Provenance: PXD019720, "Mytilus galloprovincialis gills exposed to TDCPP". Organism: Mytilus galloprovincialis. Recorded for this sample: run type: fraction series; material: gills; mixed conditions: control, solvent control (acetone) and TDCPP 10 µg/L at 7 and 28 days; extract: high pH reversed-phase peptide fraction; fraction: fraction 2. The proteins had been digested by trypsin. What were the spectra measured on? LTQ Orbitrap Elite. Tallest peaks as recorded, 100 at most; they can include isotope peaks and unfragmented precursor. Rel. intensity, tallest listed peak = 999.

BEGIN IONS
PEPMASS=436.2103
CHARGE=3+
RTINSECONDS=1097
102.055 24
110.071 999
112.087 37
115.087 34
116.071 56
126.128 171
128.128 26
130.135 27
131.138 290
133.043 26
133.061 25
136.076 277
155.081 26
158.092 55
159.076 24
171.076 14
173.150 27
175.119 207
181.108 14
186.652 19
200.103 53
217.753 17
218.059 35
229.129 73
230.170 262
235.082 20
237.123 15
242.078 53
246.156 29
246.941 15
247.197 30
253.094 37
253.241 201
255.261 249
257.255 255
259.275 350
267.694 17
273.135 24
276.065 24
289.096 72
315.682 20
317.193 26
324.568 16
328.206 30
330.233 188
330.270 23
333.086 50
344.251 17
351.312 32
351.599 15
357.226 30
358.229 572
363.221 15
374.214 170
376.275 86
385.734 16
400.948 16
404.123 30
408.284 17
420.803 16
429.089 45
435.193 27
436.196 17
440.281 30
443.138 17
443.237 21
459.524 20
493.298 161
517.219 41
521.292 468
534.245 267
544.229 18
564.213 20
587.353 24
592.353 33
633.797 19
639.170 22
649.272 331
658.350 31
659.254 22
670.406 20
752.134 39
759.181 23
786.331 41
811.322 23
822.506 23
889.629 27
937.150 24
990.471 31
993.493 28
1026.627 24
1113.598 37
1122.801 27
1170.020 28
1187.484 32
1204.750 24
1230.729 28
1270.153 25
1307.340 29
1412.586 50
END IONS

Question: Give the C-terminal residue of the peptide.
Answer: Residue: arginine (R).

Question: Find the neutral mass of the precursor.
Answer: Mass (neutral) 1305.609 Da, computed as (m/z − 1.00728) × 3.

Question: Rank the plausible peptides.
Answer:
1. (tmt)-QYHDC(cam)GAAR, confident

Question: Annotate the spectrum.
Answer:
  110.071 H immonium
  358.229 b1
  521.292 b2
  649.272 y6
  131.138 tag reporter
  136.076 Y immonium
  534.245 y5
  230.170 cleaved tag
  175.119 y1
  330.233 a1
  126.128 tag reporter
  374.214 y4
  493.298 a2
  229.129 y2-NH3
  289.096 int C(cam)GA
  158.092 y1-NH3
  200.103 int GAA
  333.086 int DC(cam)G
  786.331 y7
  517.219 y5-NH3
  112.087 R-NH3 immonium
  253.094 int HD
  218.059 int C(cam)G
  658.350 b3
  404.123 int DC(cam)GA
  246.156 y2
  130.135 tag reporter
  317.193 y3
  128.128 tag reporter
  133.043 C(cam) immonium
  276.065 int DC(cam)

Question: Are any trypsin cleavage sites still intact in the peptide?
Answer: No missed cleavages.